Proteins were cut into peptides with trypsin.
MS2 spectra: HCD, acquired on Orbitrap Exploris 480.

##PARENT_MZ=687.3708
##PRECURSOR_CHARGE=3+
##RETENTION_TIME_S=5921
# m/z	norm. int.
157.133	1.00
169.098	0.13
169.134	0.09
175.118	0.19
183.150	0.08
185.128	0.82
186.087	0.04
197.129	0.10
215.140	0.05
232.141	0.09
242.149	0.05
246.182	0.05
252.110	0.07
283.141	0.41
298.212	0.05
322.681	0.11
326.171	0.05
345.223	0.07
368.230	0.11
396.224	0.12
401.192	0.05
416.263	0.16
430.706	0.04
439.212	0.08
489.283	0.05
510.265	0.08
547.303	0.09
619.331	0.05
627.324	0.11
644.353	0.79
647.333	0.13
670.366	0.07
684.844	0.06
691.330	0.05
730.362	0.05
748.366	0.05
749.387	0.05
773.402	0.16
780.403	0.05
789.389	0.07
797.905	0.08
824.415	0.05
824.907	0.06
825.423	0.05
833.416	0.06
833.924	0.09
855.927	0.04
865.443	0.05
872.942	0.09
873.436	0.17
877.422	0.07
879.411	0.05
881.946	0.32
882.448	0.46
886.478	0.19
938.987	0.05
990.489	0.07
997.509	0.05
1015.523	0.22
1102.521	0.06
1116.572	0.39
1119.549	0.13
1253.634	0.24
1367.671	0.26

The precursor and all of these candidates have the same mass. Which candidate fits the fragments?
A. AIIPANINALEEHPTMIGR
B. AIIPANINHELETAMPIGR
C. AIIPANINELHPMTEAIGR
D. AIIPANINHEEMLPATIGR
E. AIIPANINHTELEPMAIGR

E, i.e. AIIPANINHTELEPMAIGR. In terms of matched b and y ions, the counts are 11 for A, 14 for B, 12 for C, 12 for D and 19 for E.

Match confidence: very strong, 99%
Annotated peaks:
m/z 175.118: y1+ +R
m/z 232.141: y2+ +G
m/z 345.223: y3+ +I
m/z 416.263: y4+ +A
m/z 547.303: y5+ +M
m/z 644.353: y6+ +P
m/z 322.681: y6++
m/z 773.402: y7+ +E
m/z 886.478: y8+ +L
m/z 1015.523: y9+ +E
m/z 1116.572: y10+ +T
m/z 1253.634: y11+ +H
m/z 627.324: y11++
m/z 1367.671: y12+ +N
m/z 797.905: y14++ +NI
m/z 833.416: y15++ +A
m/z 881.946: y16++ +P
m/z 185.128: b2+ +AI
m/z 298.212: b3+ +I
m/z 997.509: y9-H2O+
m/z 789.389: y14-NH3++
m/z 824.415: y15-H2O++
m/z 824.907: y15-NH3++
m/z 872.942: y16-H2O++
m/z 873.436: y16-NH3++
m/z 157.133: a2+
m/z 169.098: PA internal
m/z 186.087: AN internal
m/z 242.149: AIG internal
m/z 252.110: NH internal
m/z 283.141: PAN internal
m/z 396.224: IPAN internal
m/z 510.265: PANIN internal
m/z 833.924: y15++ 13C
m/z 882.448: y16++ 13C